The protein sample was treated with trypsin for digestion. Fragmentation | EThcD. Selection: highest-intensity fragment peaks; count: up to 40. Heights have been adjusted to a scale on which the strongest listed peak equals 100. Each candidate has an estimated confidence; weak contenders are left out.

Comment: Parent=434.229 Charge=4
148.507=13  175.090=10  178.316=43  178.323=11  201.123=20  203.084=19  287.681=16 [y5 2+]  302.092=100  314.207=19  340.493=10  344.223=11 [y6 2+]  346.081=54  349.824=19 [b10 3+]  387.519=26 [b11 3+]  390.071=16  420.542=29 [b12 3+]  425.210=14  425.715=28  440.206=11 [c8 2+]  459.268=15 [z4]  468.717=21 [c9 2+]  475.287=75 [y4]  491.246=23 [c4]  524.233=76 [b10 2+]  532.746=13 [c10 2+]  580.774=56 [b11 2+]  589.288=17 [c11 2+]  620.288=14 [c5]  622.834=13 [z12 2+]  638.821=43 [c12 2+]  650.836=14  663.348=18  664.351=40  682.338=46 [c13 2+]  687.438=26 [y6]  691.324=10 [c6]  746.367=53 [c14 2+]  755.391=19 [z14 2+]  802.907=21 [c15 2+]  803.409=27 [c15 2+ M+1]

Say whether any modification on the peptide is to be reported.
No, nothing to report.

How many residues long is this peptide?
Length: 16 residues.

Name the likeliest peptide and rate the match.
AHQHEASTGQLVSQLK, 99%

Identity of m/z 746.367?
m/z 746.367 is labelled c14 2+, which refers to the first 14 residues (AHQHEASTGQLVSQ), charge 2+.

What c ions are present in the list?
c4, c5, c6, c8, c9, c10, c11, c12, c13, c14 and c15.

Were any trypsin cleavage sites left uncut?
No, none.

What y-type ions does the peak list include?
y4, y5 and y6.